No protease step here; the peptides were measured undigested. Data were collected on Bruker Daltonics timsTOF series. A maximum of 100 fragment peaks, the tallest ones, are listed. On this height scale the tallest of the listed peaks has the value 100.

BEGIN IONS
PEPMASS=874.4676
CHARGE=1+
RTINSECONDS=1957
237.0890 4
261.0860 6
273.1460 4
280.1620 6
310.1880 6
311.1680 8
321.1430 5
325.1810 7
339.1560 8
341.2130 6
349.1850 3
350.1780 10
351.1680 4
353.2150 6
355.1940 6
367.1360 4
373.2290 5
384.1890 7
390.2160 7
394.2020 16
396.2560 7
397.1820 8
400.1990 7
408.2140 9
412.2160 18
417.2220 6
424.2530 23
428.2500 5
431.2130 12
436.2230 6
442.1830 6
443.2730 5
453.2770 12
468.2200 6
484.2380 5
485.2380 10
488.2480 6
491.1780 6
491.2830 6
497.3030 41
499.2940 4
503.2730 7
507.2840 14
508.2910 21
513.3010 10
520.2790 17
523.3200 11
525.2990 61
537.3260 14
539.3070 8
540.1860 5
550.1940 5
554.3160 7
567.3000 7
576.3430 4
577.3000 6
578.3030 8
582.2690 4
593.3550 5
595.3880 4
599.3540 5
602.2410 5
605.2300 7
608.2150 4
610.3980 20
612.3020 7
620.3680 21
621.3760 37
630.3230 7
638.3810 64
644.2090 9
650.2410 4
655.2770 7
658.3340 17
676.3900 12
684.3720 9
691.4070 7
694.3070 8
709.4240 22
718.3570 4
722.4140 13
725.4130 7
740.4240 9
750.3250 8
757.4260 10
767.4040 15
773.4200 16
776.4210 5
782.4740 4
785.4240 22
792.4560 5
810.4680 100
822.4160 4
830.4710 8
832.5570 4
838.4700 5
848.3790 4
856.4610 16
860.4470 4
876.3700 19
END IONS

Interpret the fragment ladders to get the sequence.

Precursor m/z = 874.4676, charge = 1+, neutral mass = 873.460 Da.

Here is the y series, read from the C-terminus and starting from water plus a proton (19.018):
y2 237.0890: +218.0712 = a gap that may be A + M(+15.99), or M + S (this step gives no order)
y3 350.1780: +113.0890 = L/I
y5 520.2790: +170.1010 = a gap that may be A + V, or G + L/I (this step gives no order)
y6 577.3000: +57.0210 = G
y8 773.4200: +196.1200 = a gap that may be P + V (this step gives no order)
Last y -> MH+ (whole peptide): 101.05 = T

For the b series, read from the N-terminus and start from a proton (1.007):
b? 355.1940: +354.1867 = a gap of unknown composition
b? 412.2160: +57.0220 = G
b? 525.2990: +113.0830 = L/I
b? 638.3810: +113.0820 = L/I
b? 785.4240: +147.0430 = M(+15.99)
The gap from the last b ion to the whole peptide (MH+, less water) is 71.03, which corresponds to A

Putting the steps together: T<196.1200>GGLLM[Oxidation]A. This is not a full sequence. L stands for leucine or isoleucine, which have the same mass.

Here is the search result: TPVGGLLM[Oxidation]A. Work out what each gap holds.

Gap 196.1200 -> PV (196.121)
Whole peptide: calculated 873.463 Da, measured 873.460.

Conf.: 99%
Matched peaks: 237.0890 = y2; 311.1680 = PVGG internal; 341.2130 = GGLL internal; 350.1780 = y3; 355.1940 = b4; 394.2020 = b5-H2O; 412.2160 = b5; 424.2530 = PVGGL internal; 497.3030 = a6; 507.2840 = b6-H2O; 513.3010 = y6-CH4SO; 520.2790 = y5; 525.2990 = b6; 577.3000 = y6; 610.3980 = a7; 620.3680 = b7-H2O; 638.3810 = b7; 709.4240 = y8-CH4SO; 757.4260 = a8; 767.4040 = b8-H2O; 773.4200 = y8; 785.4240 = b8; 810.4680 = p-CH4SO; 856.4610 = p-H2O